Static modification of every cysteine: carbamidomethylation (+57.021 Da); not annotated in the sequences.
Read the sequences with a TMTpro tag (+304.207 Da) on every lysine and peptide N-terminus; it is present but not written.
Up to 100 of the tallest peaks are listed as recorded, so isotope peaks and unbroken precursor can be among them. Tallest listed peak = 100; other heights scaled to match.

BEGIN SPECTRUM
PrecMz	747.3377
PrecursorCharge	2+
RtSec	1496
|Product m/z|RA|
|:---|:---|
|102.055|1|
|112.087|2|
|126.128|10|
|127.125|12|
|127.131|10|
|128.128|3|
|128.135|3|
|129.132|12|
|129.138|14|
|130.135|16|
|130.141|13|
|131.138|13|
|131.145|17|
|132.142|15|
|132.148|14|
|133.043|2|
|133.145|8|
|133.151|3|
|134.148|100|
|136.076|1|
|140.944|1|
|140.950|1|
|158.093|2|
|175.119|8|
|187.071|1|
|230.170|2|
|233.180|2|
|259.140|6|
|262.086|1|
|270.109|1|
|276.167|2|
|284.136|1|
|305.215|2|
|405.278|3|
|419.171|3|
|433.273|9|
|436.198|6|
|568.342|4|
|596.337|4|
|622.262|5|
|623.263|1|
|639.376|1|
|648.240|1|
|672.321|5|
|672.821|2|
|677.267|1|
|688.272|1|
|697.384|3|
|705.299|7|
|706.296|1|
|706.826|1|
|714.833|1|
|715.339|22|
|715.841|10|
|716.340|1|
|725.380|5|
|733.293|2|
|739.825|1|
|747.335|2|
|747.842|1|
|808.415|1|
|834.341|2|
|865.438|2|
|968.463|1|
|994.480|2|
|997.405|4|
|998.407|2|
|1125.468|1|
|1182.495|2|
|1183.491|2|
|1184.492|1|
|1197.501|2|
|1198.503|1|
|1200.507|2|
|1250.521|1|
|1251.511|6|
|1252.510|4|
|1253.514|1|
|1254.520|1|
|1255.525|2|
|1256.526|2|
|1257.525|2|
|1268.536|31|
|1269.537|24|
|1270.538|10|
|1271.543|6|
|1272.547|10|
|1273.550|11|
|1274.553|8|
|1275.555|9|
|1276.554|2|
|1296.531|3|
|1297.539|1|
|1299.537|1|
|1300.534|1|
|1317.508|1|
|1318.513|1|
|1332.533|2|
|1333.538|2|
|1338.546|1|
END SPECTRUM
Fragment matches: [(175.119, "y1"), (276.167, "y2"), (436.198, "y3"), (622.262, "y5"), (433.273, "b1"), (596.337, "b2"), (725.380, "b3"), (158.093, "y1-17"), (259.140, "y2-17"), (419.171, "y3-17"), (705.299, "y6-64"), (834.341, "y7-64"), (997.405, "y8-64"), (808.415, "b4-64"), (865.438, "b5-64"), (994.480, "b6-64"), (1200.507, "b7-18"), (405.278, "a1"), (568.342, "a2"), (697.384, "a3"), (715.339, "precursor-64(2+)"), (747.335, "precursor(2+)"), (102.055, "E immonium"), (112.087, "R-17 immonium"), (133.043, "C(cam) immonium"), (136.076, "Y immonium"), (305.215, "whole tag"), (126.128, "tag reporter"), (127.125, "tag reporter"), (127.131, "tag reporter"), (128.128, "tag reporter"), (128.135, "tag reporter"), (129.132, "tag reporter"), (129.138, "tag reporter"), (130.135, "tag reporter"), (130.141, "tag reporter"), (131.138, "tag reporter"), (131.145, "tag reporter"), (132.142, "tag reporter"), (132.148, "tag reporter"), (133.145, "tag reporter"), (133.151, "tag reporter"), (134.148, "tag reporter"), (623.263, "y5 iso1"), (715.841, "precursor-64(2+) iso1"), (716.340, "precursor-64(2+) iso2"), (747.842, "precursor(2+) iso1"), (998.407, "y8-64 iso1")]
Candidates: {"QYEM(ox)GECTR": "firm, 99%"}
Modifications: oxidation on M4; Elemental formula: C54[13C]7H97N15[15N]2O22S2; Theoretical neutral mass: 1492.6611 Da; Precursor error: -0.2 ppm; Order taken from the database: G5-E6

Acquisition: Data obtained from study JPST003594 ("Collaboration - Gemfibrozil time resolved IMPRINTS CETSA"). The sample material stems from Homo sapiens. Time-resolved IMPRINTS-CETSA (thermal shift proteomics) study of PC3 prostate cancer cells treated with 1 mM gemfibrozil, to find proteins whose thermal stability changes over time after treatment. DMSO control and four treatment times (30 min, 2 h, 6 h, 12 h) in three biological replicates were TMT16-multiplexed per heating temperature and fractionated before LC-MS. Recorded for this sample: strain: PC3; fraction: 18. The protease here was trypsin. Note that the data were acquired on Q Exactive with HCD fragmentation.